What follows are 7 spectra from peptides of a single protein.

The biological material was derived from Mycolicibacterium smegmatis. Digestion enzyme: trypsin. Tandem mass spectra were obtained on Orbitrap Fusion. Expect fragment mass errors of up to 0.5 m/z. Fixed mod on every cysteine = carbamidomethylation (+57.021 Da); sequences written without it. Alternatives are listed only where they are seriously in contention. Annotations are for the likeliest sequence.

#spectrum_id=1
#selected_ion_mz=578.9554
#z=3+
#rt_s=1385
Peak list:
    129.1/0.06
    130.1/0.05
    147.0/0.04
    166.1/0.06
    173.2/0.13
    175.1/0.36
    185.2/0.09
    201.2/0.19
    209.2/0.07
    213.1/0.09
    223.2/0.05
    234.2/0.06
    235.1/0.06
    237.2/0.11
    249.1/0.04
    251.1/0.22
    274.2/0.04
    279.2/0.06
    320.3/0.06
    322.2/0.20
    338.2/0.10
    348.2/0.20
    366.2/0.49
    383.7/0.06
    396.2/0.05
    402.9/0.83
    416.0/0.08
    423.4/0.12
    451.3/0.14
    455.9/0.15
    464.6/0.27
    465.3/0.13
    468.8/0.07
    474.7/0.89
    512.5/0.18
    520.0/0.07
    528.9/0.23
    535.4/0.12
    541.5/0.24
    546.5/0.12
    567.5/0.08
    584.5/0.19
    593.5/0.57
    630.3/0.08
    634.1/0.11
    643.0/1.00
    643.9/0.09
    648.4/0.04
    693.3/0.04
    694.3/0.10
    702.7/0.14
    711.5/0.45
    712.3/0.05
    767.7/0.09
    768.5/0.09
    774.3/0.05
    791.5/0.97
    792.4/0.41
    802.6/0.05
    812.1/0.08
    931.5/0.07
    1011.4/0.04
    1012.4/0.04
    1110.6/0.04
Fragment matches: {"y1": 175.1, "y4 2+": 274.2, "y7 2+": 402.9, "y9 2+": 528.9, "y10 2+": 593.5, "y11 2+": 643.0, "y12 2+": 711.5, "y12 3+": 474.7, "y13 3+": 512.5, "y14 3+": 541.5, "b2": 201.2, "b4": 451.3, "b8": 931.5, "y10-H2O 2+": 584.5, "a2": 173.2}
Match: LSLHVEHDAGERTDR (confidence 99%)

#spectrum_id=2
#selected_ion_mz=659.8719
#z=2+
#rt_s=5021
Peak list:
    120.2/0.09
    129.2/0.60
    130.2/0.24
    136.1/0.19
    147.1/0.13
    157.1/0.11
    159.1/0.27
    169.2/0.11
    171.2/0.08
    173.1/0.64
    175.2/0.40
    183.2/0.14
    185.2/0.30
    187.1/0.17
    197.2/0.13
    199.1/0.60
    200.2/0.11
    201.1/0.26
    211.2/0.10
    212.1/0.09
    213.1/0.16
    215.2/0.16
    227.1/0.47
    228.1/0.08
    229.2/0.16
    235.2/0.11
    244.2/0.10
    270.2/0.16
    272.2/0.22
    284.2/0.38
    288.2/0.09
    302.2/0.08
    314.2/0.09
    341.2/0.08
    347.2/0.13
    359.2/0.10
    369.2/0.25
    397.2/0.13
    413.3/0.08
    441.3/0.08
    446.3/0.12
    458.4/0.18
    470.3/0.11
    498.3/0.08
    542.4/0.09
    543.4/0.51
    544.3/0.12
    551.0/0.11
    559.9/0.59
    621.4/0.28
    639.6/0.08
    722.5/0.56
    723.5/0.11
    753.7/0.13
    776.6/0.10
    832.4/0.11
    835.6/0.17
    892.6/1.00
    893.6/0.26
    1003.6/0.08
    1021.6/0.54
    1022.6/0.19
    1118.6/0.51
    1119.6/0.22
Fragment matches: {"y1": 175.2, "y2": 288.2, "y4": 458.4, "y5": 621.4, "y6": 722.5, "y7": 835.6, "y8": 892.6, "y9": 1021.6, "y10": 1118.6, "y10 2+": 559.9, "b2": 201.1, "y1-H2O": 157.1, "y4-NH3": 441.3, "b2-H2O": 183.2, "a2": 173.1, "a3 or y2-H2O": 270.2, "y9-H2O or a10": 1003.6, "Imm-Y": 136.1, "y6 isotope": 723.5, "y8 isotope": 893.6, "y9 isotope": 1022.6, "y10 isotope": 1119.6}
Match: SLPEGLTYGLLR (confidence 99%)

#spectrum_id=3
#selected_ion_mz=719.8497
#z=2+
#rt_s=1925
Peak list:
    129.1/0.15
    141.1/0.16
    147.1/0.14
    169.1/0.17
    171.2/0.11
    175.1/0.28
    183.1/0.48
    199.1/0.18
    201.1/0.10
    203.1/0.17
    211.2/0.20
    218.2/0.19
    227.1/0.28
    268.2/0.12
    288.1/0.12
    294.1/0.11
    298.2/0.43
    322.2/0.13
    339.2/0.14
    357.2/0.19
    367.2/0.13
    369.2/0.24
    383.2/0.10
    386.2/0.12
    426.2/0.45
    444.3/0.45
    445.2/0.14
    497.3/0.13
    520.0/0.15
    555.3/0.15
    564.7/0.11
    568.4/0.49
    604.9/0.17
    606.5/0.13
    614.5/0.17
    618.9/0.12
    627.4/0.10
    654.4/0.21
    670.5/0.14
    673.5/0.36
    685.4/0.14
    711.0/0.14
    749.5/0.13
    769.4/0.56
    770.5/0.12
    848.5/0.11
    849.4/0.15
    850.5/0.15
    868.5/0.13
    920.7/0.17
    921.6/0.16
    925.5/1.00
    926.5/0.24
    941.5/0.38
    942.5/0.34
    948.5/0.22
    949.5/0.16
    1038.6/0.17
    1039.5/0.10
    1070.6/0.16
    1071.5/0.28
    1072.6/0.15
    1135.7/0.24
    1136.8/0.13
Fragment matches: {"y3": 369.2, "y4": 426.2, "y5": 555.3, "y6": 654.4, "y7": 769.4, "y8": 868.5, "y9": 925.5, "y10": 1038.6, "y10 2+": 520.0, "y11": 1135.7, "y11 2+": 568.4, "y12 2+": 618.9, "b2": 203.1, "b7": 670.5, "b11": 1070.6, "b4-H2O": 383.2, "a2 or y1": 175.1, "parent-H2O 2+": 711.0, "y7 isotope": 770.5, "y9 isotope": 926.5, "y10 isotope": 1039.5, "y11 isotope": 1136.8}
Match: SDTPIGVDVEGHGR (confidence 99%)

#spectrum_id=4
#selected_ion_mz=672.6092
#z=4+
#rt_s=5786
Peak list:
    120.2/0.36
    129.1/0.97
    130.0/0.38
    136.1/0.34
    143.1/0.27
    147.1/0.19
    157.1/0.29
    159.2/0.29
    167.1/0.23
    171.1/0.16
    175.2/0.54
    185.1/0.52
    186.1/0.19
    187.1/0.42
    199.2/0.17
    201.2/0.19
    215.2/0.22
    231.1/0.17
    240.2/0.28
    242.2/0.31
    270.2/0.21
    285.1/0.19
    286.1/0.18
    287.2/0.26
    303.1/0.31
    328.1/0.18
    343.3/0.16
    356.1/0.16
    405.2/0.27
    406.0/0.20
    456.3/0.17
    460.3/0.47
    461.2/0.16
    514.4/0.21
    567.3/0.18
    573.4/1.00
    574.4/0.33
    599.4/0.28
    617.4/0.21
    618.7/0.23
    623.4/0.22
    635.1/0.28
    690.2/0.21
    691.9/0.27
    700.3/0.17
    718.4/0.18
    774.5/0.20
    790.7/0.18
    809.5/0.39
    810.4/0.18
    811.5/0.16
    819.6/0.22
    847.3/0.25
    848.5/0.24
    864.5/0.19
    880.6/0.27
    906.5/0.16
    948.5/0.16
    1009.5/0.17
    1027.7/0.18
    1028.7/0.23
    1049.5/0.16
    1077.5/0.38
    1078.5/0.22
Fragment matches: {"y1": 175.2, "y4": 460.3, "y5": 573.4, "y7": 809.5, "y7 2+": 405.2, "y8": 880.6, "y9": 1027.7, "y9 2+": 514.4, "y12 2+": 635.1, "y13 2+": 691.9, "b5": 617.4, "b6": 718.4, "b7": 847.3, "b8": 948.5, "b9": 1077.5, "b14 2+": 774.5, "y1-H2O": 157.1, "y9-H2O": 1009.5, "b2-NH3": 303.1, "y2-NH3 or y5 2+": 287.2, "y11 2+ or b5-H2O": 599.4, "Imm-F": 120.2, "Imm-Y": 136.1, "y4 isotope": 461.2, "y5 isotope": 574.4, "y7 isotope": 810.4, "b9 isotope": 1078.5}
Match: YRAPETETEKTLAGIFAHVLGVER (confidence 99%)

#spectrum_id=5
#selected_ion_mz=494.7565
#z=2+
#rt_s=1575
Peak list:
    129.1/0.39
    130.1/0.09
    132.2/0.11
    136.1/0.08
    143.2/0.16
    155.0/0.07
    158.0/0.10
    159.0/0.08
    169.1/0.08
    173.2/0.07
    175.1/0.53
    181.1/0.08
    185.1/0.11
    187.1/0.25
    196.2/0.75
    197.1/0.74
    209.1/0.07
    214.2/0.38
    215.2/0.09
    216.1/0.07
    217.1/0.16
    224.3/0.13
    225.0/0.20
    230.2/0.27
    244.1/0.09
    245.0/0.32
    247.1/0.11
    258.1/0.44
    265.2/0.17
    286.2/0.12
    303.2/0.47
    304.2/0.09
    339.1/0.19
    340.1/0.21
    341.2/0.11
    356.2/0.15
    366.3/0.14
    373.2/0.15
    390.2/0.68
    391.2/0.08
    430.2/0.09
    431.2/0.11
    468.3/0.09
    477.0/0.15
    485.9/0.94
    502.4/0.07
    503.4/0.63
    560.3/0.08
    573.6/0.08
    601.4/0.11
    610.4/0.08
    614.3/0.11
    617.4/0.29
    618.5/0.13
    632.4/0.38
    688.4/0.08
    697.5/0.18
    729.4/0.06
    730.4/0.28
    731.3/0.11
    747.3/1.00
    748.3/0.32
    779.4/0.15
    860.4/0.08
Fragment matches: {"y1": 175.1, "y2": 303.2, "y3": 390.2, "y4": 503.4, "y5": 632.4, "y6": 747.3, "y7": 860.4, "y1-NH3": 158.0, "y2-NH3": 286.2, "y3-NH3": 373.2, "y5-H2O": 614.3, "y6-H2O": 729.4, "y6-NH3": 730.4, "b2-NH3": 225.0, "b3-H2O": 339.1, "b3-NH3": 340.1, "a2": 214.2, "parent-H2O 2+": 485.9, "y3 isotope": 391.2, "y6-NH3 isotope": 731.3, "y6 isotope": 748.3}
Match: QIDELSQR (confidence 99%)

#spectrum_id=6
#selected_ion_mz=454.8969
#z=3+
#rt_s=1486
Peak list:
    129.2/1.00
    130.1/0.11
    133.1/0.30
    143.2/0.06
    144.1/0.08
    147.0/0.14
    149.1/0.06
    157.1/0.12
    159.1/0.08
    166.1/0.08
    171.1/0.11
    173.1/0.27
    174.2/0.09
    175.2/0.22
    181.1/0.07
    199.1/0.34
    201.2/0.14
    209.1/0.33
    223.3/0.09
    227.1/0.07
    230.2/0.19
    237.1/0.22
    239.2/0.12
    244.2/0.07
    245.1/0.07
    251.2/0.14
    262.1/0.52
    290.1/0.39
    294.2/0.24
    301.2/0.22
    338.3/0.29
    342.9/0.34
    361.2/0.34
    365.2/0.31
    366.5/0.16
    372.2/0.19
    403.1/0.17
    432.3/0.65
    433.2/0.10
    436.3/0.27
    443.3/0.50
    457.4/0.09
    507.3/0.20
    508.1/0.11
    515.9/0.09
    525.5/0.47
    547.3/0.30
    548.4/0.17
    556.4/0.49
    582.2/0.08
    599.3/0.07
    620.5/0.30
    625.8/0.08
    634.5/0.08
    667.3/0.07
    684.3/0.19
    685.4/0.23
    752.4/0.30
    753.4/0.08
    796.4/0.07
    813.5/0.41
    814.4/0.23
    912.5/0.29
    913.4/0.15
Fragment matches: {"y1": 175.2, "y3": 361.2, "y3 2+": 181.1, "y4": 432.3, "y5": 547.3, "y6": 684.3, "y6 2+": 342.9, "y7": 813.5, "y8": 912.5, "y9 2+": 525.5, "b2": 201.2, "y1-H2O": 157.1, "y6-NH3": 667.3, "y7-NH3": 796.4, "a2": 173.1, "y4 isotope": 433.2, "y7 isotope": 814.4, "y8 isotope": 913.4}
Match: LSLHVEHDAGER (confidence 99%)

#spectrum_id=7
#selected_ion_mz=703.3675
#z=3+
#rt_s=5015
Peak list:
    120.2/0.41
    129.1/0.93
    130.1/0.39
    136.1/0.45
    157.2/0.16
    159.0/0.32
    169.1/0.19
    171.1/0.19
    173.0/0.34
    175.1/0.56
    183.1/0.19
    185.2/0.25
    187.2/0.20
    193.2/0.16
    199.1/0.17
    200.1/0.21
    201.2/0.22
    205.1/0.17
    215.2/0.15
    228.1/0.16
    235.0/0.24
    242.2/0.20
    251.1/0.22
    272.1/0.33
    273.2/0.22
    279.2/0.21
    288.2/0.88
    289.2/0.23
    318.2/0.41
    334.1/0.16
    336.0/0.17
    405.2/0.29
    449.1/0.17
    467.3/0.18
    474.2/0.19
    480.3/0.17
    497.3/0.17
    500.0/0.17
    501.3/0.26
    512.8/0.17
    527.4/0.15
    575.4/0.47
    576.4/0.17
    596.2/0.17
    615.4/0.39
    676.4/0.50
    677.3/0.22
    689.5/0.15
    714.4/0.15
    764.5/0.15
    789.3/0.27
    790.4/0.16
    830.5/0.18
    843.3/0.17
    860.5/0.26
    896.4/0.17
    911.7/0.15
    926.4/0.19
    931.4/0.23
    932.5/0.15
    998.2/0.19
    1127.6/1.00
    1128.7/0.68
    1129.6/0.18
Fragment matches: {"y1": 175.1, "y2": 288.2, "y4": 474.2, "y5": 575.4, "y6": 676.4, "y7": 789.3, "y8": 860.5, "y9": 931.4, "y11": 1127.6, "y16 2+": 830.5, "y19 2+": 998.2, "b2": 171.1, "b3": 318.2, "b4": 449.1, "Imm-F": 120.2, "y5 isotope": 576.4, "y6 isotope": 677.3, "y7 isotope": 790.4, "y9 isotope": 932.5, "y11 isotope": 1128.7}
Match: IGFMMSDAKPVAALTTADLR (confidence 99%)

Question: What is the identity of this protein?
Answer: Linear gramicidin synthetase subunit D (mps2, Q3L891).